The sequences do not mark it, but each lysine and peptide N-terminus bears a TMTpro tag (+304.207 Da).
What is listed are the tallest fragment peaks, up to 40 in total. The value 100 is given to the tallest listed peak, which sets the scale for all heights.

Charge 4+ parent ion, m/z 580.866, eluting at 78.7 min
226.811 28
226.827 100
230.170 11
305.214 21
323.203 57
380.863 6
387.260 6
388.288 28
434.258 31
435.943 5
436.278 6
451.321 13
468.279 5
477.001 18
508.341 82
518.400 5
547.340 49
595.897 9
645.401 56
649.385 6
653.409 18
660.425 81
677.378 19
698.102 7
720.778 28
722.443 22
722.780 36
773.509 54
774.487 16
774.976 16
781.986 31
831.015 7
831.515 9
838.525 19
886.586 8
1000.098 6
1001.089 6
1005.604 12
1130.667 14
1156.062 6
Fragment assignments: y1 +K (451.321); y2 +G (508.341); y3 +H (645.401); y3²⁺ (323.203); y5²⁺ +KI (595.897); y6²⁺ +D (653.409); y6³⁺ (435.943); y9²⁺ +LLE (831.015); b1 +E (434.258); b2 +I (547.340); b3 +L (660.425); b4 +L (773.509); b5 +L (886.586); b7 +ED (1130.667); b8²⁺ +K (781.986); b9²⁺ +I (838.525); internal-EDK (677.378); whole tag (305.214); y6³⁺ isotope (436.278); y9²⁺ isotope (831.515)
Best match: EILLLEDKIHGK [0.99]
Modifications: only the fixed ones; Molecular formula: C88[13C]21H185N19[15N]6O28; Calculated mass: 2319.4348 Da; Explained intensity: 62%; Bond coverage: 11 of 11; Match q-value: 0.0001; Protein's organism: Bdellovibrio bacteriovorus; Precursor neutral mass: 2319.435 Da; Order not shown by the fragments: none

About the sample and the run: The sample analysed here came from Bdellovibrio bacteriovorus HD100. Recorded for this sample: strain: HD100 and K-12 MG1655; material: cell pellet; genotype: wild type; medium: Ca/HEPES buffer. Proteins were subjected to digestion with trypsin. Spectra from Orbitrap Fusion Lumos.